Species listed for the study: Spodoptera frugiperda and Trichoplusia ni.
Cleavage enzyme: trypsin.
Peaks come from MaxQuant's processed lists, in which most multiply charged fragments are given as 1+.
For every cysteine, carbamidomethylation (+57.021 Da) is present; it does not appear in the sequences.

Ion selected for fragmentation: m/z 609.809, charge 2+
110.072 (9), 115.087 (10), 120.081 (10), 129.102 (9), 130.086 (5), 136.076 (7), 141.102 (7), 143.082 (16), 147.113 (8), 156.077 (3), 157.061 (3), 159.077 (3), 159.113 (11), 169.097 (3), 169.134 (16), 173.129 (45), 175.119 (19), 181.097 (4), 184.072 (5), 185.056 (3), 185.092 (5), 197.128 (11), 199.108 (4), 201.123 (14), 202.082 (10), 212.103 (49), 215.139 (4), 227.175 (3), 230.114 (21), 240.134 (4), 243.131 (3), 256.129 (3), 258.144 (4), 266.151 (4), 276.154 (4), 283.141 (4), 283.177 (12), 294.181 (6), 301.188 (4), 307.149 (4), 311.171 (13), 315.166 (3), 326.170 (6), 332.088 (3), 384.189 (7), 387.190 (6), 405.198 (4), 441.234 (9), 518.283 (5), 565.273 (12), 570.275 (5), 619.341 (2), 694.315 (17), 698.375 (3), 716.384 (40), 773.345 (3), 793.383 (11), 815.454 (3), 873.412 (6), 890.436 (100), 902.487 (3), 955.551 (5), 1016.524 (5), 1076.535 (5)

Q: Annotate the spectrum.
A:
* 175.119 = y1
* 565.273 = y4
* 694.315 = y5
* 793.383 = y6
* 890.436 = y7
* 1076.535 = y9
* 143.082 = b2
* 230.114 = b3
* 873.412 = y7-NH3
* 212.103 = b3-H2O
* 311.171 = b4-H2O
* 115.087 = a2
* 159.077 = int. AS
* 169.134 = int. VP-CO
* 197.128 = int. VP
* 240.134 = int. ASV-H2O
* 258.144 = int. ASV
* 326.170 = int. PVE
* 120.081 = Imm-F

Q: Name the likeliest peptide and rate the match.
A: AASVPVEFNER (0.99)

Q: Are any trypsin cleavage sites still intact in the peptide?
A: There are none.